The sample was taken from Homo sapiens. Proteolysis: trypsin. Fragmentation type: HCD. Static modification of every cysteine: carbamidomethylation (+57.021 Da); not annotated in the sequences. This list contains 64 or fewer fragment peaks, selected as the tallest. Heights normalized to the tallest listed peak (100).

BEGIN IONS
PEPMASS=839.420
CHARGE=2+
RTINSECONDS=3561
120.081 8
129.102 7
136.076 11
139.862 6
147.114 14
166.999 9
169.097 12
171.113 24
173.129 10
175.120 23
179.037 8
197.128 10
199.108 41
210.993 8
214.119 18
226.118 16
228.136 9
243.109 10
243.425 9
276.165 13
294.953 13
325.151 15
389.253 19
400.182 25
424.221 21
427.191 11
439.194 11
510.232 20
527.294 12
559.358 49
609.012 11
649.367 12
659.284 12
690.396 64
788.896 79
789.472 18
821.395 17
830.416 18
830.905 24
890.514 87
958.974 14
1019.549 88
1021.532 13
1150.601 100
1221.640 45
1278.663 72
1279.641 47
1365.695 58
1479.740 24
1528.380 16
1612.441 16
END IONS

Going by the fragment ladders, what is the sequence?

Since the precursor at m/z 839.420 has charge 2+, its neutral mass is 1676.825 Da.

The y series goes from the C-terminus, and its starting value is water plus a proton (19.018):
y1 175.120: +156.102 = R
y2 276.165: +101.045 = T
y3 389.253: +113.088 = L/I
y5 559.358: +170.105 = a gap that could be A + V, or G + L/I
y6 690.396: +131.038 = M
y7 789.472: +99.076 = V
y8 890.514: +101.042 = T
y9 1019.549: +129.035 = E
y10 1150.601: +131.052 = M
y11 1221.640: +71.039 = A
y12 1278.663: +57.023 = G
y13 1365.695: +87.032 = S
y14 1479.740: +114.045 = N
Intact peptide (MH+) less the final y ion: 198.09 = a gap that could be P + T

b fragments, read from the N-terminus, starting with one proton (1.007):
b2 199.108: +198.101 = a gap that could be P + T
b4 400.182: +201.074 = a gap that could be N + S
b? 659.284: +259.102 = a gap that could be C(+57.02) + V, or M + Q

These steps get as far as <gap 198.101>NSGAMETVM<gap 170.105>LTR, leaving the gaps open. L = Leu or Ile.

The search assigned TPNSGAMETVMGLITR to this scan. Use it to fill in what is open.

TP weighs 198.100, for the gap of 198.101.
GL weighs 170.106, for the gap of 170.105.
Calculated mass 1676.823 Da; observed 1676.825 Da.

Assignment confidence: very strong, 99%
Ion assignments:
  175.120 y1
  276.165 y2
  389.253 y3
  559.358 y5
  690.396 y6
  789.472 y7
  890.514 y8
  1019.549 y9
  1150.601 y10
  1221.640 y11
  1278.663 y12
  1365.695 y13
  1479.740 y14
  788.896 y15^2
  199.108 b2
  400.182 b4
  659.284 b7
  439.194 b5-H2O
  510.232 b6-H2O
  171.113 a2
  830.416 precursor-H2O^2
  830.905 precursor-NH3^2